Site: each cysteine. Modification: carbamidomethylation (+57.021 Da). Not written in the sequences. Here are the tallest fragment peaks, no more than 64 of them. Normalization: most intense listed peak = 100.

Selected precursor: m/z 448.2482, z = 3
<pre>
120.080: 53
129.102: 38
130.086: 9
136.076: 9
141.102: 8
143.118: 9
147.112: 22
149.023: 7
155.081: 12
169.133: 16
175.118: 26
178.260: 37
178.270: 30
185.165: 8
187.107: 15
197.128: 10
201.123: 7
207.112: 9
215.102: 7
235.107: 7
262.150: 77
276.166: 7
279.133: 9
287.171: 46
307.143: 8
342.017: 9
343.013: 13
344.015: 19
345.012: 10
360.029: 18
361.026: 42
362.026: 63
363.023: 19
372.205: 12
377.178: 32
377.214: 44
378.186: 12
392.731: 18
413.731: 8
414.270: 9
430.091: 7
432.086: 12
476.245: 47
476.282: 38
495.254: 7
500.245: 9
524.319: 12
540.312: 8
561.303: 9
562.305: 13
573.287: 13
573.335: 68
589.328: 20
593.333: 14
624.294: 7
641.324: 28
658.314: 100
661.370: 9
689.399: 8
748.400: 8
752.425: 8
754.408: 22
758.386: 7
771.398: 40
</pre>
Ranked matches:
- DVKPSNILVN(deam)SR [very high, 99%]
Modifications: deamidation on N10
Molecular formula: C57H99N17O20
Calculated mass: 1341.7252 Da
Backbone bonds with an ion: 7 of 11
Neutral mass: 1341.723 Da
What each peak is: 175.118 is y1, 187.107 is a2, 215.102 is b2, 262.150 is y2, 377.178 is y3, 476.245 is y4, 589.328 is y5, 624.294 is b6-NH3, 641.324 is b6, 754.408 is b7

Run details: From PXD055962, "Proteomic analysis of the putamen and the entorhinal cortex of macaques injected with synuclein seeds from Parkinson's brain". Sample details: organism: Papio (baboon). Protein digestion was performed with trypsin. The measurements used Orbitrap Fusion Lumos as the mass spectrometer and HCD for fragmentation.